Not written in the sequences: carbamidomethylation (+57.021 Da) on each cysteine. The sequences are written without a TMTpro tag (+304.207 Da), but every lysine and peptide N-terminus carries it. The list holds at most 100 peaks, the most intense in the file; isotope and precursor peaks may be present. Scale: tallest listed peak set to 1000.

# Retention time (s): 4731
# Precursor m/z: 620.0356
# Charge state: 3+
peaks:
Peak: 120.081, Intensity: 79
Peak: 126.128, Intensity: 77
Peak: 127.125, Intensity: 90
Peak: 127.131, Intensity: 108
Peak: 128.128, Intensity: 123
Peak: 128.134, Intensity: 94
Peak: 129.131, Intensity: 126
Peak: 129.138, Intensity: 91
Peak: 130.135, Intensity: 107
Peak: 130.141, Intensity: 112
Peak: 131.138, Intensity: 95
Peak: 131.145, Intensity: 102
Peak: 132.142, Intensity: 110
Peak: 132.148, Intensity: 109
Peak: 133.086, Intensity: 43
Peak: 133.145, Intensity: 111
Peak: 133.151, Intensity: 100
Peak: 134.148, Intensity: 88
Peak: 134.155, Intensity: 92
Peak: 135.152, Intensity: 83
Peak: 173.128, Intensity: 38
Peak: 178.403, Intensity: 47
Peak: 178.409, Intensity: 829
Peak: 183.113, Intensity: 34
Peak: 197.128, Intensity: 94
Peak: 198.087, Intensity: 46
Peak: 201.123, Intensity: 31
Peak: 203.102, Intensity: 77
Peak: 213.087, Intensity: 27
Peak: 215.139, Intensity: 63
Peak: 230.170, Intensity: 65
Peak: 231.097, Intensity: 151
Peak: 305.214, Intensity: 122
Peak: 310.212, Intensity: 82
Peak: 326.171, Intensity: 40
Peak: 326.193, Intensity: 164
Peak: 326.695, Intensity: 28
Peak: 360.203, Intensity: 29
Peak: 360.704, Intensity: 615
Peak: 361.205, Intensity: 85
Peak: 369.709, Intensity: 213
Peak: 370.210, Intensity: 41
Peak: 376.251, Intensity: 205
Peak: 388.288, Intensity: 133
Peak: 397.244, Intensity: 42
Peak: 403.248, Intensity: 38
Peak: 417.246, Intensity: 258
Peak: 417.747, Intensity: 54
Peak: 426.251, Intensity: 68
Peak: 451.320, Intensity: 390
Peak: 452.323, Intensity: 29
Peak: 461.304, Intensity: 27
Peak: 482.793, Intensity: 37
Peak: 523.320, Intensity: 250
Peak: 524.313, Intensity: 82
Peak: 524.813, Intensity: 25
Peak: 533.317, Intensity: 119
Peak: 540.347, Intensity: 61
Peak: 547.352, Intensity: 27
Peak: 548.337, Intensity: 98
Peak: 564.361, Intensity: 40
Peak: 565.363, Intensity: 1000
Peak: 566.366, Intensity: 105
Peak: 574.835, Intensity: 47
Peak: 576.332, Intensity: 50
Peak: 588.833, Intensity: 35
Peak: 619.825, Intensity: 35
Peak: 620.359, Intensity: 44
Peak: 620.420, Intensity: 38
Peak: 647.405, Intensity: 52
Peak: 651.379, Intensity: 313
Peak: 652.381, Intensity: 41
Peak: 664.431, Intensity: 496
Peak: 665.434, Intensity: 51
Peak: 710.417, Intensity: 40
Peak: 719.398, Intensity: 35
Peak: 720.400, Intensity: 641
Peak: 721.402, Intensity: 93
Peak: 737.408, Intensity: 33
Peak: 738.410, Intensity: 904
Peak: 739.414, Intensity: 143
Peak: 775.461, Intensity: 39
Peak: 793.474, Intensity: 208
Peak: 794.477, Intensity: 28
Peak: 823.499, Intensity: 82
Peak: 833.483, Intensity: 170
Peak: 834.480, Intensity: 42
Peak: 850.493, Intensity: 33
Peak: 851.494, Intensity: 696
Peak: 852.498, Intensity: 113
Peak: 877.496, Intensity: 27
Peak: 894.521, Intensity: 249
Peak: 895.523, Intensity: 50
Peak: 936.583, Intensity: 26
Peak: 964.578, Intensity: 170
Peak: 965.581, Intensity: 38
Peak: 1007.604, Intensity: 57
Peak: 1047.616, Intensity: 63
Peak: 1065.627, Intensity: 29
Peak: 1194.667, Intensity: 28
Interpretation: AFQSLLTEVNK [99%]
Mods: only the fixed ones
Mass error: -0.4 ppm
Explained intensity: 73%
Backbone bonds with an ion: 10 of 10
Source protein: Serpin B9 (SERPINB9, P50453)
Location: 69-79
Taxon: Homo sapiens
Measured neutral mass: 1857.085 Da
Ions assigned:
immonium F	120.08
tag reporter	126.13
tag reporter	127.13
tag reporter	127.13
tag reporter	128.13
tag reporter	128.13
tag reporter	129.13
tag reporter	129.14
tag reporter	130.14
tag reporter	130.14
tag reporter	131.14
tag reporter	131.15
tag reporter	132.14
tag reporter	132.15
tag reporter	133.15
tag reporter	133.15
tag reporter	134.15
tag reporter	134.16
tag reporter	135.15
SL-CO internal	173.13
SL-H2O internal	183.11
LT-H2O internal	197.13
SL internal	201.12
TE-CO internal	203.10
TE-H2O internal	213.09
LT internal	215.14
TE internal	231.10
cleaved tag	305.21
b1	376.25
y4^2+	397.24
y8^3+	403.25
y1	451.32
y1 iso1	452.32
b2	523.32
y2-H2O	547.35
y2-NH3	548.34
y2	565.36
y2 iso1	566.37
y3-NH3	647.41
b3	651.38
b3 iso1	652.38
y3	664.43
y3 iso1	665.43
a4	710.42
b4-H2O	720.40
b4-H2O iso1	721.40
b4	738.41
b4 iso1	739.41
y4-H2O	775.46
y4	793.47
y4 iso1	794.48
a5	823.50
b5-H2O	833.48
b5-H2O iso1	834.48
b5	851.49
b5 iso1	852.50
y5-NH3	877.50
y5	894.52
y5 iso1	895.52
a6	936.58
b6	964.58
b6 iso1	965.58
y6	1007.60
b7-H2O	1047.62
b7	1065.63
b8	1194.67

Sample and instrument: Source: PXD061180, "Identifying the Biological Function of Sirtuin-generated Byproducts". Species of origin: Homo sapiens. Experimental condition: strain: HCT116; material: cell lysate; extract: soluble fraction after 48-58 °C heat gradient; multiplexed treatments: water control, O-acetyl-ADP-ribose, ADP-ribose, nicotinamide, NAD, AMP (1 mM each). The digestion used trypsin. Peptides were fragmented with HCD and the spectra were recorded on Orbitrap Fusion Lumos.